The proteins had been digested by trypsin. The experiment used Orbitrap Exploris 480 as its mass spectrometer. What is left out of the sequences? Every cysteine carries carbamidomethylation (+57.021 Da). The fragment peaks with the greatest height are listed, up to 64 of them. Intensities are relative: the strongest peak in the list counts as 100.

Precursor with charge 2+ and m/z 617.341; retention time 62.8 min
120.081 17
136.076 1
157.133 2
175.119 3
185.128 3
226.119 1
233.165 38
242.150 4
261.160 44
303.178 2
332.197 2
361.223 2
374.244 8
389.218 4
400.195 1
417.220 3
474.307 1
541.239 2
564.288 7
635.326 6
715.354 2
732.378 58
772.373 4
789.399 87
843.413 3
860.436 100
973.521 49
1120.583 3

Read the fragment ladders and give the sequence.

Converting the precursor at m/z 617.341 (2+) to neutral mass gives 1232.667 Da.

y-ion series, C-terminus onward, starting at 19.018 (water plus a proton):
y1 175.119: +156.101 = R
y? 303.178: +128.059 = a gap consistent with Q, or A + G
y? 417.220: +114.042 = N
y? 564.288: +147.068 = F
y? 635.326: +71.038 = A
y? 732.378: +97.052 = P
y? 789.399: +57.021 = G
y? 860.436: +71.037 = A
y? 973.521: +113.085 = L/I
y? 1120.583: +147.062 = F
Subtract the last y ion from the whole peptide (MH+): 113.09 = L/I

Start at 1.007 (a proton) and follow the b series from the N-terminus:
b2 261.160: +260.153 = a gap consistent with F + L/I
b3 374.244: +113.084 = L/I

These steps get as far as LFLAGPAFN<gap 128.059>R, leaving the gaps open. Each L may be isoleucine.

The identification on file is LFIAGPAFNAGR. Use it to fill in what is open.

The gap of 128.059 is AG, calculated 128.059.
Total: 1232.667 Da calculated, 1232.667 Da from the precursor.

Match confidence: 99%
Fragment assignments: [(120.081, "F immonium"), (157.133, "int IA-CO"), (175.119, "y1"), (185.128, "int IA"), (226.119, "int AGP"), (233.165, "a2"), (242.150, "int IAG"), (261.160, "b2"), (303.178, "y3"), (332.197, "int FIA"), (374.244, "b3"), (389.218, "int FIAG"), (400.195, "y4-NH3"), (417.220, "y4"), (564.288, "y5"), (635.326, "y6"), (715.354, "y7-NH3"), (732.378, "y7"), (772.373, "y8-NH3"), (789.399, "y8"), (843.413, "y9-NH3"), (860.436, "y9"), (973.521, "y10"), (1120.583, "y11")]